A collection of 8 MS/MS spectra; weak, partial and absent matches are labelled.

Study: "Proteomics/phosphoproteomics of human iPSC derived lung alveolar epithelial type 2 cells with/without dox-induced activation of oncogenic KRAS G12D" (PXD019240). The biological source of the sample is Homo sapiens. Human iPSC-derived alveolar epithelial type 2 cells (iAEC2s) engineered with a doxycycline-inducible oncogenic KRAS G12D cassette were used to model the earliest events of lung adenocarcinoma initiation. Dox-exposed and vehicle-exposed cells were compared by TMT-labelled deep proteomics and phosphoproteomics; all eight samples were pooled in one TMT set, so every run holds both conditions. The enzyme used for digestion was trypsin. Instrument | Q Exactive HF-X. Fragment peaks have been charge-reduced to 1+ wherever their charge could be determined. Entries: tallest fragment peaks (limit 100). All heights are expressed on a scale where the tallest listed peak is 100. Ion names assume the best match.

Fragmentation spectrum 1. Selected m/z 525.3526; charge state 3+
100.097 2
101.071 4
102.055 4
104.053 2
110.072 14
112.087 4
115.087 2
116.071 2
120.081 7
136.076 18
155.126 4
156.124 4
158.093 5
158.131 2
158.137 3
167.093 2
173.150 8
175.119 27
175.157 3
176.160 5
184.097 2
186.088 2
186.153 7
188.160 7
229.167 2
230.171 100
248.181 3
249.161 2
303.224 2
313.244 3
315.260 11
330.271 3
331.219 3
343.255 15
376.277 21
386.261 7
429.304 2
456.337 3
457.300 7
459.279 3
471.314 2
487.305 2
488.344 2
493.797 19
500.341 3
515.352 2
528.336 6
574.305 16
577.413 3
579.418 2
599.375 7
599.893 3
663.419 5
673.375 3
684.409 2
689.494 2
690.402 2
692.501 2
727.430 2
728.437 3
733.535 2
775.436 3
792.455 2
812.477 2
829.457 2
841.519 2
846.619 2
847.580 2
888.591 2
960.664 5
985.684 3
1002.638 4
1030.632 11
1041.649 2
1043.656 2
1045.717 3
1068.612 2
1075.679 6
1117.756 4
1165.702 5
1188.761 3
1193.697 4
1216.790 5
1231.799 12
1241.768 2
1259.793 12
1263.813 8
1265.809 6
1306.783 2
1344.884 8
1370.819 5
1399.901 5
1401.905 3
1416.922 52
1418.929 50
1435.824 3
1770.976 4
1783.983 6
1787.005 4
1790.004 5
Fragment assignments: 230.171: cleaved tag, 376.277: y1, 343.255: b1, 315.260: a1, 457.300: b2, 599.375: b4, 528.336: b3, 101.071: imm(Q), 500.341: a3, 1045.717: y5, 728.437: b5 M+1, 727.430: b5, 733.535: y2, 846.619: y3, 429.304: a2
Top hit: [TMT6plex]-LNAAQLK[TMT6plex]K[TMT6plex] selected as M+1 [highly likely, 90%]

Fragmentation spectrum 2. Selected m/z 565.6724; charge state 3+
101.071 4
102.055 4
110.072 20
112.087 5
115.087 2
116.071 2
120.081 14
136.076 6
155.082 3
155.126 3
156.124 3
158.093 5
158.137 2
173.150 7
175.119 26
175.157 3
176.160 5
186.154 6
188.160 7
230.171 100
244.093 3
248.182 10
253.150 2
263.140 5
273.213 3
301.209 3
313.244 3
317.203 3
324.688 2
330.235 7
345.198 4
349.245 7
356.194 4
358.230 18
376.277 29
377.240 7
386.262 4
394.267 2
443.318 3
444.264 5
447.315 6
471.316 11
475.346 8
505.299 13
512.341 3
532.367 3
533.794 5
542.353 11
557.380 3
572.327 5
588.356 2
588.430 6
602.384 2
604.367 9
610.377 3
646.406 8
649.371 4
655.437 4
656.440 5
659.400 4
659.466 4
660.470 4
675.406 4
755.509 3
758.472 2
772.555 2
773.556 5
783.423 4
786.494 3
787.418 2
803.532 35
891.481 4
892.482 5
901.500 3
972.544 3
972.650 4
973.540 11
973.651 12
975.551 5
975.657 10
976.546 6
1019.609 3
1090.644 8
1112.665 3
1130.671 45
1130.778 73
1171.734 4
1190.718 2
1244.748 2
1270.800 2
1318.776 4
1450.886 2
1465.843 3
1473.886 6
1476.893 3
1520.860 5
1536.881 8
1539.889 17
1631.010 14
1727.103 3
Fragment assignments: 230.171: cleaved tag, 803.532: y5, 175.119: y1, 120.081: imm(F), 505.299: b2, 604.367: b3, 1090.644: y8, 377.240: b1, 349.245: a1, 158.093: y1-NH3, 892.482: b6 M+1, 112.087: imm(R-NH3), 101.071: imm(Q), 675.406: b4, 891.481: b6, 1019.609: y7, 602.384: y3-NH3
Top hit: [TMT6plex]-FQVATDALK[TMT6plex]SR selected as M+1 [almost certain, 99%]

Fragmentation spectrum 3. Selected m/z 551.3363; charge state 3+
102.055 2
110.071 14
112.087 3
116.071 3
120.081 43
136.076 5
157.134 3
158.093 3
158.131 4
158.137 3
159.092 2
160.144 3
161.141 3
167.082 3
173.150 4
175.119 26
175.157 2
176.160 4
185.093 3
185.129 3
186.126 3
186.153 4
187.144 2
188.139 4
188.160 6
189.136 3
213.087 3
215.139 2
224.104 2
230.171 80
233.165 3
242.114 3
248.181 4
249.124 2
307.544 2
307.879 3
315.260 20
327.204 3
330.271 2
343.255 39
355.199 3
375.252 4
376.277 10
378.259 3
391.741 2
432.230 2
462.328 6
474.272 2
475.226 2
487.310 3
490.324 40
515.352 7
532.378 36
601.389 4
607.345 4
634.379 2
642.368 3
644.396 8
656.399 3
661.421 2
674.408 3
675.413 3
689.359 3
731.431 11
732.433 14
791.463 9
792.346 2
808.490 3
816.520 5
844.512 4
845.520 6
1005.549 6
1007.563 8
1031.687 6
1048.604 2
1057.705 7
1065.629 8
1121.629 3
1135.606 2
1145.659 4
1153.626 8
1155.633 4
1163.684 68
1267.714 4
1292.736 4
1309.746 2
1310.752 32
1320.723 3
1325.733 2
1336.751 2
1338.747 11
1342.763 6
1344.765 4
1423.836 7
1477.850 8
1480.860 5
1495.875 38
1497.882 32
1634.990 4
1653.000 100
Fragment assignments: 230.171: cleaved tag, 120.081: imm(F), 490.324: b2, 343.255: b1, 532.378: y2, 175.119: y1, 315.260: a1, 731.431: b5, 791.463: y4-NH3, 1065.629: y7, 644.396: y3-NH3, 515.352: y2-NH3, 462.328: a2, 816.520: a6, 1145.659: y8-NH3, 844.512: b6, 112.087: imm(R-NH3), 242.114: int PSG, 656.399: b4-H2O, 158.093: y1-NH3, 808.490: y4, 355.199: int PSGL, 674.408: b4, 102.055: imm(E), 1048.604: y7-NH3, 1309.746: y9, 661.421: y3, 634.379: int FEK[TMT6plex], 224.104: int PSG-H2O
Top hit: [TMT6plex]-LFPSGLFEK[TMT6plex]R [almost certain, 99%]

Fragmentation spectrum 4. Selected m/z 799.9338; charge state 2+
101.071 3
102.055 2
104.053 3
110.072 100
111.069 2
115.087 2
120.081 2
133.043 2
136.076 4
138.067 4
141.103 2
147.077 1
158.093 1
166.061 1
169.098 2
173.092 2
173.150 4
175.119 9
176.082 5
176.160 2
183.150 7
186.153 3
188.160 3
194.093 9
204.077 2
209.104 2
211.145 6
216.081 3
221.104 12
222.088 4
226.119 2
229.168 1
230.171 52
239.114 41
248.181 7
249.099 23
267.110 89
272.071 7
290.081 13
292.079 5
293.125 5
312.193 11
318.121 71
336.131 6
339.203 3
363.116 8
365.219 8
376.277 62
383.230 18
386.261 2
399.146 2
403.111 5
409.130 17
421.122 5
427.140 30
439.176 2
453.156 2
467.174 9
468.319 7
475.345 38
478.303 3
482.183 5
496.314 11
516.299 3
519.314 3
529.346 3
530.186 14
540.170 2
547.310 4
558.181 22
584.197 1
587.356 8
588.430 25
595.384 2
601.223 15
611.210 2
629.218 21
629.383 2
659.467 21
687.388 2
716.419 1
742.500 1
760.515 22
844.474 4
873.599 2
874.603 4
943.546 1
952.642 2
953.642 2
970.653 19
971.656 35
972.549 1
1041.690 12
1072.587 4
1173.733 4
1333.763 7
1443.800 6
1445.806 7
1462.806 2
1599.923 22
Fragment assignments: 110.072: imm(H), 267.110: b2, 376.277: y1, 230.171: cleaved tag, 239.114: a2, 475.345: y2, 427.140: b3, 588.430: y3, 249.099: b2-H2O, 558.181: b4, 760.515: y5, 629.218: b5, 659.467: y4, 970.653: y7, 383.230: int APLT, 409.130: b3-H2O, 601.223: a5, 530.186: a4, 290.081: int EC[Carbamidomethyl], 1041.690: y8, 312.193: int PLT, 496.314: int PLTAL, 363.116: int C[Carbamidomethyl]MA, 183.150: int PL-CO, 272.071: int EC[Carbamidomethyl]-H2O, 211.145: int PL, 1443.800: y11-H2O, 292.079: int C[Carbamidomethyl]M, 421.122: int EC[Carbamidomethyl]M, 403.111: int EC[Carbamidomethyl]M-H2O, 104.053: imm(M), 169.098: int AP, 611.210: b5-H2O, 173.092: int TA, 399.146: a3, 595.384: int PLTALV, 873.599: y6, 133.043: imm(C(cam)), 953.642: y7-H2O M+1, 141.103: int AP-CO, 102.055: imm(E), 952.642: y7-H2O, 540.170: b4-H2O, 742.500: y5-H2O
Top hit: HEC[Carbamidomethyl]MAPLTALVK[TMT6plex] [almost certain, 99%]

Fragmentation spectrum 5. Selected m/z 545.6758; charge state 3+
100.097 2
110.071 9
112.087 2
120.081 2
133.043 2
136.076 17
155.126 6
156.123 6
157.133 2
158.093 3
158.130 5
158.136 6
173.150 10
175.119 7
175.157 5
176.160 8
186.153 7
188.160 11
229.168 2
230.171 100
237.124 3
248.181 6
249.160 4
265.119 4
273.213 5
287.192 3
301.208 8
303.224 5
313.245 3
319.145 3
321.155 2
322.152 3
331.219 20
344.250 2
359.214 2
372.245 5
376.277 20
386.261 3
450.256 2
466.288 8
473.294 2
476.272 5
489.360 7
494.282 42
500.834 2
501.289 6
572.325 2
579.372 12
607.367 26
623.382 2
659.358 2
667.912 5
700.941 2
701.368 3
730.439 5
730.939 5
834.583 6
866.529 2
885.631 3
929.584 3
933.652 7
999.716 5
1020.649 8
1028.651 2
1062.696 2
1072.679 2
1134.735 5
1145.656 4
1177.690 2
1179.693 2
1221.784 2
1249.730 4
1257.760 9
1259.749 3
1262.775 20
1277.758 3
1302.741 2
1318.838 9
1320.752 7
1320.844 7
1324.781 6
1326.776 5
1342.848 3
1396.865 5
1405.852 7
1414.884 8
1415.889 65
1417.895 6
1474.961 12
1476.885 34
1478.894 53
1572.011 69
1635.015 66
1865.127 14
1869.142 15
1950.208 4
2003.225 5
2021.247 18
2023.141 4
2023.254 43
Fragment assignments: 230.171: cleaved tag, 376.277: y1, 1262.775: y7, 301.208: b1, 489.360: y2, 933.652: y4, 501.289: b3, 273.213: a1, 372.245: b2, 1145.656: b7, 701.368: b5, 1062.696: y5, 572.325: b4, 344.250: a2, 473.294: a3, 623.382: y7-NH3 2+
Top hit: [TMT6plex]-AAEAESK[TMT6plex]LK[TMT6plex] selected as M+1 [highly likely, 85%]

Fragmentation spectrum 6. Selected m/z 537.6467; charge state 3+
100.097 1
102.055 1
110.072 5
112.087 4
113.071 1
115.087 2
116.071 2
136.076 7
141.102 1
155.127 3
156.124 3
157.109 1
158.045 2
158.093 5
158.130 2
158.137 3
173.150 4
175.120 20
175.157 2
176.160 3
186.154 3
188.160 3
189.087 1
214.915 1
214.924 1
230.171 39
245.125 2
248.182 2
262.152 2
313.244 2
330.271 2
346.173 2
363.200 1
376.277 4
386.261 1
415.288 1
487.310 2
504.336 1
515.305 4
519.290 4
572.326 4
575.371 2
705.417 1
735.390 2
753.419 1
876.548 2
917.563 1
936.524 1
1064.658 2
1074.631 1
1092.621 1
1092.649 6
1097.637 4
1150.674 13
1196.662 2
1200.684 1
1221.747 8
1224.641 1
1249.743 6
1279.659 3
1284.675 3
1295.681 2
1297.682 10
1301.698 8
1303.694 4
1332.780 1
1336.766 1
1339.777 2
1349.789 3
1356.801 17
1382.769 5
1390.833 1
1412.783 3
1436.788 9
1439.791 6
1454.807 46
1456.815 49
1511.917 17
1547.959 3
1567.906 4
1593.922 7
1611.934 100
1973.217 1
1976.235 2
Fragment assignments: 230.171: cleaved tag, 175.120: y1, 136.076: imm(Y), 1092.649: b5, 158.093: y1-NH3, 572.326: b3, 515.305: b2, 519.290: y5, 112.087: imm(R-NH3), 1349.789: b8, 1064.658: a5, 346.173: y3-NH3, 245.125: y2-NH3, 487.310: a2, 735.390: b4, 262.152: y2, 876.548: y6, 363.200: y3, 1074.631: b5-H2O, 157.109: y1-H2O
Top hit: [TMT6plex]-GK[Succinyl]GYK[TMT6plex]GVTSR [more likely than not, 75%]

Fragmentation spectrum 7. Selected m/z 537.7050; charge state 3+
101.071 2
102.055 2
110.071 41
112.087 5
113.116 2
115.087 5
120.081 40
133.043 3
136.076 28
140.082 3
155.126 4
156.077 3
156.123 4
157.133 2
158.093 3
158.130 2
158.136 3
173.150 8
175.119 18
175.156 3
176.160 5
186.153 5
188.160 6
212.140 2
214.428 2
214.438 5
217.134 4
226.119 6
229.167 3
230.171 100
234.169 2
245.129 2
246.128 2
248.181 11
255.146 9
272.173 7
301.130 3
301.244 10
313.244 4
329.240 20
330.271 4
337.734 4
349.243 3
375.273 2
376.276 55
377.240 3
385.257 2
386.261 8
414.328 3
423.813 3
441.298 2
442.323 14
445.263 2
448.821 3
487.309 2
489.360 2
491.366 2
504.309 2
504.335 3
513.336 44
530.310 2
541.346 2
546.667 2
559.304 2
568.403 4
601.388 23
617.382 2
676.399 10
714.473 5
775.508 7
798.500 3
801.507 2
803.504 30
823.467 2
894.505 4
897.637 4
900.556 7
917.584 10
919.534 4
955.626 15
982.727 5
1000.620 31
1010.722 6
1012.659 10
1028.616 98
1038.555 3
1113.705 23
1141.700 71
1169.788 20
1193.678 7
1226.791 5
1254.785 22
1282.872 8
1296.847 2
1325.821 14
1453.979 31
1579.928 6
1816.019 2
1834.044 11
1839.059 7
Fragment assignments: 230.171: cleaved tag, 376.276: y1, 601.388: y3, 329.240: b1, 442.323: b2, 301.244: a1, 714.473: y4, 414.328: a2, 504.335: y2, 448.821: b4 2+, 101.071: imm(Q), 487.309: y2-NH3
Top hit: [TMT6plex]-VLPK[TMT6plex]LPQK[TMT6plex] selected as M+1 [highly likely, 90%]

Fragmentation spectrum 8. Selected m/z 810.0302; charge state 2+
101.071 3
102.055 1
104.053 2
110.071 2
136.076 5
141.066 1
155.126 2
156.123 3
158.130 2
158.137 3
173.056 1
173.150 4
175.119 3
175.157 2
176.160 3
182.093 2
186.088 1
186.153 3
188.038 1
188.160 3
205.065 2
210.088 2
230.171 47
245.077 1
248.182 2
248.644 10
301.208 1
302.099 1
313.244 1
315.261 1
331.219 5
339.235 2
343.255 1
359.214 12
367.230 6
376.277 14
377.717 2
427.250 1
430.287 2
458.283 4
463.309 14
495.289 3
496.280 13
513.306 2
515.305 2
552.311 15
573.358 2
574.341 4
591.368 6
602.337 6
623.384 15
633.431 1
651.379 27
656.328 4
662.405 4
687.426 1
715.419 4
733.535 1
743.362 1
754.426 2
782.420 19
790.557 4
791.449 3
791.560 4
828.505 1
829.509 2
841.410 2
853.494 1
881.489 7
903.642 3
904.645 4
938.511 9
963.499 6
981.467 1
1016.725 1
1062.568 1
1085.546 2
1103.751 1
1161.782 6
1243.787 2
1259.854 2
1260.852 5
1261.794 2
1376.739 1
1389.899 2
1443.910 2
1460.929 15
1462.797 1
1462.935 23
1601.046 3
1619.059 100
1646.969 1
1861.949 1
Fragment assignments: 230.171: cleaved tag, 376.277: y1, 359.214: b1, 602.337: b4, 331.219: a1, 1260.852: y8 M+1, 574.341: a4, 791.560: y3 M+1, 715.419: b5, 790.557: y3, 904.645: y4 M+1, 458.283: b2, 903.642: y4, 1259.854: y8, 515.305: b3, 430.287: a2, 829.509: b6 M+1, 733.535: y2, 828.505: b6, 102.055: imm(E), 687.426: a5, 1016.725: y5, 1103.751: y6
Top hit: [TMT6plex]-EVGSIIGK[TMT6plex]K[TMT6plex] selected as M+1 [highly likely, 90%]